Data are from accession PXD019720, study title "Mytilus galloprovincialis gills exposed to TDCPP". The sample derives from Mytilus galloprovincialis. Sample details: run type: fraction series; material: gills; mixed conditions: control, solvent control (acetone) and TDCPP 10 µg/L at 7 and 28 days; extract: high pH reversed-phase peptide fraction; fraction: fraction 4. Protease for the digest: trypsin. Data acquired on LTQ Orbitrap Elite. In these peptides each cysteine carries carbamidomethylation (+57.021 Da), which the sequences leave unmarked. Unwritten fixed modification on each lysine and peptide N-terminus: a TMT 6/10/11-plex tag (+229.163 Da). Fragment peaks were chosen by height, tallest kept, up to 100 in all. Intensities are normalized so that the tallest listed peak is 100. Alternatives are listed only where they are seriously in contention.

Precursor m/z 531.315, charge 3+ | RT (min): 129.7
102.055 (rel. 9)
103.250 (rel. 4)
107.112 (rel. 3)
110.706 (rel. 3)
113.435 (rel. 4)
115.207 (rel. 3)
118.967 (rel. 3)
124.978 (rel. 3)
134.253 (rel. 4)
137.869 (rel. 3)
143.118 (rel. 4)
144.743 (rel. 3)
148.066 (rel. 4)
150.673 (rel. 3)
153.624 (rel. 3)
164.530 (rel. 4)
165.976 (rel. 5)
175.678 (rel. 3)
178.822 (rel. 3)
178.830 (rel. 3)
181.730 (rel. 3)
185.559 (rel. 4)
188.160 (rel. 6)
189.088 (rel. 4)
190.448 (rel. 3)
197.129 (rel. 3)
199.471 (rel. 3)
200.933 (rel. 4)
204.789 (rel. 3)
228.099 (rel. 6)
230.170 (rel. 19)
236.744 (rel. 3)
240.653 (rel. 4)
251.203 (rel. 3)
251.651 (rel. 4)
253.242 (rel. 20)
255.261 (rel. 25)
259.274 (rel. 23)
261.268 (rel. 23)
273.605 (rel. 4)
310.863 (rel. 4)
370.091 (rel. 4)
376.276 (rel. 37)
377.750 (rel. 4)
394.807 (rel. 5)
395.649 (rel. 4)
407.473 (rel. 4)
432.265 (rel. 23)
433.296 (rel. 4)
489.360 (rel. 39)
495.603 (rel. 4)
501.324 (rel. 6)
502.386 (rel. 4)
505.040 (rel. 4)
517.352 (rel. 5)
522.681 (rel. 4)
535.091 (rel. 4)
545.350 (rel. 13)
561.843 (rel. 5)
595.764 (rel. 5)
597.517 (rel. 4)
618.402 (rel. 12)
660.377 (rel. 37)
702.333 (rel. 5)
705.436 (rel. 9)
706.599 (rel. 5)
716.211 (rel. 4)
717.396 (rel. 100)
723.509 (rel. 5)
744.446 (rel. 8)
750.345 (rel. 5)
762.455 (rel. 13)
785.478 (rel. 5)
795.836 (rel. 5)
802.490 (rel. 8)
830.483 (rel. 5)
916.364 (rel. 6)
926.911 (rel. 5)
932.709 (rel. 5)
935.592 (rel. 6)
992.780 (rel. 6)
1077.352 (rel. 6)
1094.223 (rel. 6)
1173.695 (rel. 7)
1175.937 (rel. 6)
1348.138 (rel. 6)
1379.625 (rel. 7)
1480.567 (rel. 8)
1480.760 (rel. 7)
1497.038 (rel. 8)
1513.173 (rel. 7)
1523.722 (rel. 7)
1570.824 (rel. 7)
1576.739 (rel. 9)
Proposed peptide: TTIN(+0.98)GLGSELK (0.99)
Modifications: deamidation on N4
Monoisotopic mass: 1590.9234 Da
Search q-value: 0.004
Protein: Rootletin (MGAL_10B030738, A0A8B6DTX0)
Organism: Mytilus galloprovincialis
Observed mass: 1590.923 Da
Order not shown by the fragments: T1-T2
Matched peaks:
* 102.055 = immonium E
* 230.170 = whole tag
* 376.276 = y_1+
* 432.265 = b_2+
* 489.360 = y_2+
* 517.352 = a_3+
* 545.350 = b_3+
* 618.402 = y_3+
* 660.377 = b_4+
* 705.436 = y_4+
* 717.396 = b_5+
* 744.446 = y_5-H2O+
* 762.455 = y_5+
* 802.490 = a_6+
* 830.483 = b_6+